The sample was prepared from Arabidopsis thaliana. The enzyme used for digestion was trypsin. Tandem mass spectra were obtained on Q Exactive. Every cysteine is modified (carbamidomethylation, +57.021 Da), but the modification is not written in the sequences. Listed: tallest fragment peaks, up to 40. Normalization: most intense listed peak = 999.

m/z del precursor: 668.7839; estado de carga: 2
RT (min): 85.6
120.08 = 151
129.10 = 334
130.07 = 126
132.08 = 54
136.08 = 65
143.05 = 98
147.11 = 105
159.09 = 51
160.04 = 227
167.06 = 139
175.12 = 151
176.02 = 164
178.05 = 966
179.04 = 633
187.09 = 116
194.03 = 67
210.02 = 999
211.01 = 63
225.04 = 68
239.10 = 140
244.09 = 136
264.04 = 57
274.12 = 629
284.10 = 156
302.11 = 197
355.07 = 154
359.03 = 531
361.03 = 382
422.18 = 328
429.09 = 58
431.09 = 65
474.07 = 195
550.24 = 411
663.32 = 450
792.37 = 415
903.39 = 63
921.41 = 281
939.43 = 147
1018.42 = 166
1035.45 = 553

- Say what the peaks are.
  175.12 (y1 +R), 422.18 (y3 +SC), 550.24 (y4 +Q), 663.32 (y5 +L), 792.37 (y6 +E), 921.41 (y7 +E), 1035.45 (y8 +N), 302.11 (b2 +DW), 903.39 (y7-H2O), 1018.42 (y8-NH3), 284.10 (b2-H2O), 274.12 (a2), 159.09 (immonium W)

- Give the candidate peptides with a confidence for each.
  - DWNEELQSCR (99%)

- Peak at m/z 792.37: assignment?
  For m/z 792.37, the assignment is y6: the last 6 residues (ELQSCR), charge 1+.